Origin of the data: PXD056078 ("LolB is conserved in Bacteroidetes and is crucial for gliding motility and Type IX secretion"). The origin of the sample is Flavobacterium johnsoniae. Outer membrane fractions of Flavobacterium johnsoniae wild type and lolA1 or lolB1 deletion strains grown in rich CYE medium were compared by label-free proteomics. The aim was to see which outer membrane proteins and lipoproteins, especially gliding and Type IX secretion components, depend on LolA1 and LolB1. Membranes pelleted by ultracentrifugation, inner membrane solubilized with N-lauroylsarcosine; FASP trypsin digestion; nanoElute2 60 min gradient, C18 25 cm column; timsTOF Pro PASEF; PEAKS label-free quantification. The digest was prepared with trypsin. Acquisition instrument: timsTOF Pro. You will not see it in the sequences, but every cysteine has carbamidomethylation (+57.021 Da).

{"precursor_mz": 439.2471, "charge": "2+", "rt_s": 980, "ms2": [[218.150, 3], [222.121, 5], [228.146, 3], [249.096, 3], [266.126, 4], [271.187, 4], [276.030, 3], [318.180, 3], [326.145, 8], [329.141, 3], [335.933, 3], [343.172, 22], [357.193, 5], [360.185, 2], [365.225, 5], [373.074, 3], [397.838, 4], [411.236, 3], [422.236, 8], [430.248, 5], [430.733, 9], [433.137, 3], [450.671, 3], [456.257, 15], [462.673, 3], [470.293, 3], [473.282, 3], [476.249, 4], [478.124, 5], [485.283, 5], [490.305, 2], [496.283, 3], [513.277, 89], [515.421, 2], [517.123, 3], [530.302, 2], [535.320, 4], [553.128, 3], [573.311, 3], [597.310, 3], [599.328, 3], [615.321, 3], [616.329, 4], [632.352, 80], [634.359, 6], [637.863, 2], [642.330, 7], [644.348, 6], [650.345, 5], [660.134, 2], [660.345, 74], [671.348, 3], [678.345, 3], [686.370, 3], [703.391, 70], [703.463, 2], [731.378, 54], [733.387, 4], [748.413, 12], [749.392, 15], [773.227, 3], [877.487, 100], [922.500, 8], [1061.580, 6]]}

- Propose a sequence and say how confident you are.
  RADIGFAK
Confidence: 99%

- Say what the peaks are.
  [(218.150, "y2"), (228.146, "b2"), (318.180, "internal IGF"), (326.145, "b3-NH3"), (343.172, "b3"), (357.193, "b7-H2O²⁺"), (365.225, "y3"), (422.236, "y4"), (430.248, "prec-H2O²⁺"), (430.733, "prec-NH3²⁺"), (456.257, "b4"), (485.283, "a5"), (513.277, "b5"), (535.320, "y5"), (632.352, "y6-H2O"), (642.330, "b6-H2O"), (650.345, "y6"), (660.345, "b6"), (703.391, "y7-H2O"), (731.378, "b7"), (877.487, "prec")]

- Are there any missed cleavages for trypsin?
  The missed-cleavage count is 1, with no cut after R1.

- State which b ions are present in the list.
  b2, b3, b4, b5, b6 and b7.